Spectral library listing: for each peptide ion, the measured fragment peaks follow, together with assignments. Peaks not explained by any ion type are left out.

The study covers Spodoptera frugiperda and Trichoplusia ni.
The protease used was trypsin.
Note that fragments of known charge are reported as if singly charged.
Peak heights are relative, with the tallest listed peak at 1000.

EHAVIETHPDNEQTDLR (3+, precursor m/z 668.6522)
110.072|791 <Imm-H>;143.118|38 <internal AV-CO>;158.092|36 <y1-NH3+>;171.113|61 <internal AV>;175.119|212 <y1+>;
209.105|37 <internal HA>;213.087|66 <internal PD>;239.114|185 <a2+>;249.098|632 <b2-H2O+>;267.109|577 <b2+>;
271.176|40 <y2-NH3+>;284.197|39 <internal AVI>;288.203|1000 <y2+>;320.135|331 <b3-H2O+>;338.145|331 <b3+>;
350.146|43 <internal HPD>;419.204|173 <b4-H2O+>;437.214|95 <b4+>;456.172|37 <internal PDNE>;504.280|49 <y4+>;
532.291|69 <b5-H2O+>;550.298|46 <b5+>;632.336|118 <y5+>;762.377|60 <b7-H2O+>;869.423|77 <y15++>;
875.421|192 <y7+>;990.444|133 <y8+>;1070.474|70 <y9-NH3+>;1087.501|916 <y9+>;1206.547|66 <y10-H2O+>;
1224.559|145 <y10+>;1325.609|93 <y11+>;1454.648|64 <y12+>;1567.738|86 <y13+>;1666.804|62 <y14+>;
1874.898|37 <y16+>
Confidence: 0.99

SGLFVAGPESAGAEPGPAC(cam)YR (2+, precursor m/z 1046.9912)
120.081|218 <Imm-F>;136.076|40 <Imm-Y>;155.081|32 <internal GP>;175.119|86 <y1+>;199.108|41 <internal PE-CO>;
219.149|57 <internal FV-CO>;226.119|29 <internal AGP>;227.102|80 <internal PE>;247.145|49 <internal FV>;258.145|442 <b3+>;
261.159|29 <internal LF>;284.124|38 <internal GPE>;314.135|35 <internal PES>;318.181|63 <internal GLF>;338.183|23 <y2+>;
355.162|24 <internal AGPE>;377.218|121 <a4+>;387.203|66 <b4-H2O+>;405.213|201 <b4+>;476.286|53 <a5+>;
486.273|30 <b5-H2O+>;498.210|28 <y3+>;504.281|88 <b5+>;557.308|33 <b6-H2O+>;666.302|58 <y5+>;
723.323|33 <y6+>;803.351|112 <y7-NH3+>;820.376|1000 <y7+>;949.419|127 <y8+>;1020.464|63 <y9+>;
1077.476|275 <y10+>;1148.516|152 <y11+>;1235.547|189 <y12+>;1364.590|30 <y13+>;1461.640|398 <y14+>;
1518.663|601 <y15+>;1589.701|521 <y16+>;1688.764|65 <y17+>
Confidence: 0.99